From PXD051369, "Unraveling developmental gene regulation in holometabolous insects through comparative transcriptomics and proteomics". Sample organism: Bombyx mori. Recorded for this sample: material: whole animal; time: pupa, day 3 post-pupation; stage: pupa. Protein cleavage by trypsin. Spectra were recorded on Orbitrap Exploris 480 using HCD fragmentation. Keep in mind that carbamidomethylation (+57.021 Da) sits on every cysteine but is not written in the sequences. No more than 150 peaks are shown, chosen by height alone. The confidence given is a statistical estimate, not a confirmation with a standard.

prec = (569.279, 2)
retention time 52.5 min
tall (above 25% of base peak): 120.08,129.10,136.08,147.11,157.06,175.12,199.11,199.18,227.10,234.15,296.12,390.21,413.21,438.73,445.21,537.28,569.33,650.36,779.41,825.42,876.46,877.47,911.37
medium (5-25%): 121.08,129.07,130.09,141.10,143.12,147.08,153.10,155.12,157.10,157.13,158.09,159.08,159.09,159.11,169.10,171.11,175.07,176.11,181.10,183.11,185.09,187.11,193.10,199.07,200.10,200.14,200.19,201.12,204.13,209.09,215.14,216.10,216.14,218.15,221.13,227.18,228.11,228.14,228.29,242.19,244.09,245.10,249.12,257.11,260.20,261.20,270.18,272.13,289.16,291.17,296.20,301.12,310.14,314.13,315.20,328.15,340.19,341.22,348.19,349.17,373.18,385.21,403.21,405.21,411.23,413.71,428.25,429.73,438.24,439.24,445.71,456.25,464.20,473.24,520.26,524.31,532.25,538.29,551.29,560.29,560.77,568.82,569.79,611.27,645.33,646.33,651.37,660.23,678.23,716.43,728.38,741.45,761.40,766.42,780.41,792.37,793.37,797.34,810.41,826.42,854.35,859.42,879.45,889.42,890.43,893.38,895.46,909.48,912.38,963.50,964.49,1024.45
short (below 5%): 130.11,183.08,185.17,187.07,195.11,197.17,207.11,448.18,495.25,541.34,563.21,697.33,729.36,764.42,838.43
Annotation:
120.08 imm F
121.08 imm F+i
147.08 a_2
157.06 b_2-H2O
158.09 y_1-NH3
175.07 b_2
175.12 y_1
244.09 b_3-H2O
289.16 y_2
296.12 internal SPE-H2O
314.13 internal SPE
340.19 internal PEL
373.18 y_3-NH3
390.21 y_3
429.73 y_7-H2O^2
438.73 y_7^2
439.24 y_7^2+i
473.24 y_8-H2O^2
537.28 y_4
538.29 y_4+i
560.77 prec-NH3^2
650.36 y_5
651.37 y_5+i
761.40 y_6-H2O
779.41 y_6
780.41 y_6+i
876.46 y_7
877.47 y_7+i
963.50 y_8
Putative peptide: SSSPELFTNR [0.99]
Modifications: none
Theoretical neutral mass: 1136.5462 Da
Share of listed intensity explained: 35%
Protein: CRAL-TRIO domain-containing protein (A0A8R2AJK6)
Taxon: Bombyx mori
Measured neutral mass: 1136.543 Da
Order taken from the database: none